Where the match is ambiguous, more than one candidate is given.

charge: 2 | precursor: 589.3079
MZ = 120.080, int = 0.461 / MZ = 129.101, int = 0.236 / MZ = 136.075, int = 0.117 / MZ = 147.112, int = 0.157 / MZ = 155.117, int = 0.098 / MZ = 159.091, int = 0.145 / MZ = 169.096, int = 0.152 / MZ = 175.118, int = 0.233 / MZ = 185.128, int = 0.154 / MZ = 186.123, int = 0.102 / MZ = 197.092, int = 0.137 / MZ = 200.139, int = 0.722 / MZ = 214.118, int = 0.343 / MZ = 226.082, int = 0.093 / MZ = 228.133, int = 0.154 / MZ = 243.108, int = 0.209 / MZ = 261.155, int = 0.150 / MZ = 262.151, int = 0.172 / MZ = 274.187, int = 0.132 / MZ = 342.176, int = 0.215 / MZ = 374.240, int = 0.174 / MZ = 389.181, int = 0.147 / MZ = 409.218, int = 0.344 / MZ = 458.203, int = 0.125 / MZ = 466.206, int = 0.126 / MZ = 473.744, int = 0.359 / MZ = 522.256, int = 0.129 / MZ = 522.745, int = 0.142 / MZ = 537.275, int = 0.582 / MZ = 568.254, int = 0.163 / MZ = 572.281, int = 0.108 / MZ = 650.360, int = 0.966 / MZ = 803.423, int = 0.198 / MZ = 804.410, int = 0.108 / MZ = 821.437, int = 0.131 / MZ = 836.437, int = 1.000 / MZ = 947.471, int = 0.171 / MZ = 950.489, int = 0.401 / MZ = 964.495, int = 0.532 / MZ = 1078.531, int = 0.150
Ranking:
1) VNQWLQFSR (0.99)
Modified residues: none
Formula: C54H80N16O14
Theoretical neutral mass: 1176.6040 Da
Bonds covered: 8 of 8
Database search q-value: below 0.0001
Protein's organism: Caenorhabditis elegans
Observed mass: 1176.601 Da
Interpreted peaks:
120.08: imm(F)
159.09: imm(W)
175.12: y_1+
186.12: a_2+
197.09: b_2-NH3+
214.12: b_2+
243.11: int NQ
262.15: y_2+
342.18: b_3+
409.22: y_3+
473.74: y_7-H2O++
537.28: y_4+
650.36: y_5+
836.44: y_6+
947.47: y_7-NH3+
964.50: y_7+
1078.53: y_8+

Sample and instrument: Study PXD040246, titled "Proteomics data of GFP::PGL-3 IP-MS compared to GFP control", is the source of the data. Organism(s): Caenorhabditis elegans. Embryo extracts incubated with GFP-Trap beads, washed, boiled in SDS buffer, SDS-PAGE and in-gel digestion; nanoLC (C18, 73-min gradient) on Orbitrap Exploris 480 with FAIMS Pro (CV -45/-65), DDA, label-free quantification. Experimental condition: material: embryos; treatment: heat stress (26 °C); extract: GFP-Trap immunoprecipitation. The sample was digested using trypsin. The mass spectrometer used was Orbitrap Exploris 480, with HCD as the fragmentation method.